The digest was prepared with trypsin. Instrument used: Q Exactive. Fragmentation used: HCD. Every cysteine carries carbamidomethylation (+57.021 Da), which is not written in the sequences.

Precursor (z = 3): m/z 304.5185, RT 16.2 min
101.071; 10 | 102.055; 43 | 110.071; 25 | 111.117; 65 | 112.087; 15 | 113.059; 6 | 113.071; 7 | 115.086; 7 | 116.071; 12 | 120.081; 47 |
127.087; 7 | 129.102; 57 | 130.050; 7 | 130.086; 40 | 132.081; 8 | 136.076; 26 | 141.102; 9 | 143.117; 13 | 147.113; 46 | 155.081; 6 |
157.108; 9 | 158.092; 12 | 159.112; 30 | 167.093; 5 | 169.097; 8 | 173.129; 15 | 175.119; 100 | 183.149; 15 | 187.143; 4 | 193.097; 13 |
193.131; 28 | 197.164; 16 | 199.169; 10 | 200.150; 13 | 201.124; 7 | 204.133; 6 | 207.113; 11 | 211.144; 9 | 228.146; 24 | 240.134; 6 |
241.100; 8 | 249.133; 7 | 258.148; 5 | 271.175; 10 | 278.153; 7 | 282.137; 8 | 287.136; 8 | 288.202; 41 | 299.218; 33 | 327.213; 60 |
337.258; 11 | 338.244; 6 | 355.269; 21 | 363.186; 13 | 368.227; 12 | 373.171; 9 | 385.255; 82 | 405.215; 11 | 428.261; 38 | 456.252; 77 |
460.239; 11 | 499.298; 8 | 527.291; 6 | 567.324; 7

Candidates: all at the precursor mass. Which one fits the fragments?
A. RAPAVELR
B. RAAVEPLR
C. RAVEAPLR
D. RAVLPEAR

RAVEAPLR, candidate C. Matches (b and y ions) = 3 for A, 6 for B, 8 for C and 3 for D.

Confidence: near certain, 99%
Matched peaks:
175.119  y1
288.202  y2
385.255  y3
193.131  y3^2
228.146  b2
327.213  b3
456.252  b4
527.291  b5
157.108  y1-18
158.092  y1-17
271.175  y2-17
368.227  y3-17
567.324  y5-18
200.150  a2
299.218  a3
428.261  a4
499.298  a5
102.055  Imm-E
112.087  Imm-R-17